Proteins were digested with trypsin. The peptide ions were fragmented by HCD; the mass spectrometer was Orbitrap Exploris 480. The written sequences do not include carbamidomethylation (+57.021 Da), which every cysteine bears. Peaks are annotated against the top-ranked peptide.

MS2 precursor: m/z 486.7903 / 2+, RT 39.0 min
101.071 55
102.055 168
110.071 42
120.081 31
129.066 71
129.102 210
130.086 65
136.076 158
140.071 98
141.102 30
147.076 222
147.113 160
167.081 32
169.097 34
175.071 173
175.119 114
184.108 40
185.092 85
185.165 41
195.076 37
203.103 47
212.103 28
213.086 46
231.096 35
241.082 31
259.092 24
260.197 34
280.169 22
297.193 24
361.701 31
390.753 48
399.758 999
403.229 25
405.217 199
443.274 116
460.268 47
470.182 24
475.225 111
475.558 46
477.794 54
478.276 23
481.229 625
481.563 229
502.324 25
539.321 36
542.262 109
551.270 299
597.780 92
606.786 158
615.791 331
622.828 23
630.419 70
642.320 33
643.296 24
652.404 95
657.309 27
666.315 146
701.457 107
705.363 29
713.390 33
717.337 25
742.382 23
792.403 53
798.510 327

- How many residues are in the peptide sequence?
  It has 9 residues.

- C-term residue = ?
  K, that is, lysine.

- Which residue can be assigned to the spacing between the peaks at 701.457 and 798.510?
  Observed difference: 97.053. Matching residue: proline (P). Residue mass: 97.053.

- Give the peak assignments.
  y7++ = 399.758 | y7 = 798.510 | a2 = 147.076 | y1-H2O = 129.102 | b2 = 175.071 | E immonium = 102.055 | y1 = 147.113 | y8++ = 443.274 | y6 = 701.457 | int(PAKELL) = 652.404 | y5 = 630.419 | y1-NH3 = 130.086 | y7-H2O++ = 390.753 | int(PAKEL) = 539.321 | y2 = 260.197 | b7 = 713.390 | y4 = 502.324 | int(PAK) = 297.193 | prec-NH3++ = 478.276

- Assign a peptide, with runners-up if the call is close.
  SSPAKELLK, confident